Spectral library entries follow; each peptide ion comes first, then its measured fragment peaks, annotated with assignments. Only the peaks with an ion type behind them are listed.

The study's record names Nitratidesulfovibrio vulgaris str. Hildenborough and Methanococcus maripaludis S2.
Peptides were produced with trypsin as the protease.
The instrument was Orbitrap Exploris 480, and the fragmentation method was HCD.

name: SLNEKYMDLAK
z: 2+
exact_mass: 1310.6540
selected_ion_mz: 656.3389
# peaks
129.10 = 40.7 = y1-H2O
130.09 = 23.9 = y1-NH3
147.11 = 52.7 = y1
173.13 = 100.0 = a2
200.14 = 6.6 = y2-H2O
201.12 = 37.2 = b2
216.10 = 5.4 = internal NE-CO
218.15 = 37.2 = y2
226.08 = 6.4 = internal NE-H2O
244.09 = 14.8 = internal NE
315.17 = 14.9 = b3
331.24 = 32.6 = y3
372.19 = 5.0 = internal NEK
410.14 = 6.2 = internal YMD
416.21 = 4.6 = a4
427.18 = 4.0 = b4-NH3
434.74 = 3.7 = y7 2+
444.21 = 11.1 = b4
446.26 = 14.5 = y4
490.25 = 4.3 = y8-H2O 2+
491.22 = 4.1 = b8 2+
499.26 = 4.8 = y8 2+
523.22 = 3.6 = internal YMDL
538.76 = 3.8 = b9-H2O 2+
547.77 = 16.6 = b9 2+
556.28 = 58.5 = y9 2+
572.31 = 8.9 = b5
577.30 = 18.9 = y5
612.82 = 15.0 = y10 2+
647.33 = 10.9 = precursor-H2O 2+
647.83 = 14.3 = precursor-NH3 2+
722.36 = 9.0 = y6-H2O
735.37 = 12.8 = b6
740.37 = 61.6 = y6
866.42 = 8.7 = b7
868.46 = 44.0 = y7
979.50 = 7.6 = y8-H2O
981.44 = 36.2 = b8
997.51 = 33.9 = y8
1076.52 = 4.0 = b9-H2O
1093.54 = 4.1 = y9-H2O
1094.52 = 27.1 = b9
1111.55 = 54.3 = y9
1165.56 = 9.9 = b10
Reliability: 99%

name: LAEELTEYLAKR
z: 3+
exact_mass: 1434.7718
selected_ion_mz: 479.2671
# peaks
102.06 = 18.6 = imm E
136.08 = 24.6 = imm Y
157.13 = 81.2 = a2
173.09 = 27.6 = internal AE-CO
175.12 = 24.0 = y1
185.13 = 54.7 = b2
187.14 = 14.6 = internal LT-CO
197.13 = 12.2 = internal LT-H2O
201.09 = 28.2 = internal AE
215.14 = 27.7 = internal LT
231.10 = 21.0 = internal TE
241.08 = 13.7 = internal EE-H2O
259.09 = 32.9 = internal EE
303.21 = 11.6 = y2
330.13 = 21.1 = internal AEE
374.25 = 35.5 = y3
381.22 = 22.3 = y6-H2O 2+
440.75 = 44.5 = y7 2+
487.34 = 37.1 = y4
497.29 = 40.0 = y8 2+
552.81 = 23.4 = y9-H2O 2+
561.81 = 35.2 = y9 2+
617.33 = 36.6 = y10-H2O 2+
626.33 = 50.4 = y10 2+
650.40 = 69.4 = y5
661.85 = 65.4 = y11 2+
779.44 = 63.0 = y6
880.49 = 100.0 = y7
993.57 = 46.3 = y8
1122.62 = 18.1 = y9
Reliability: 99%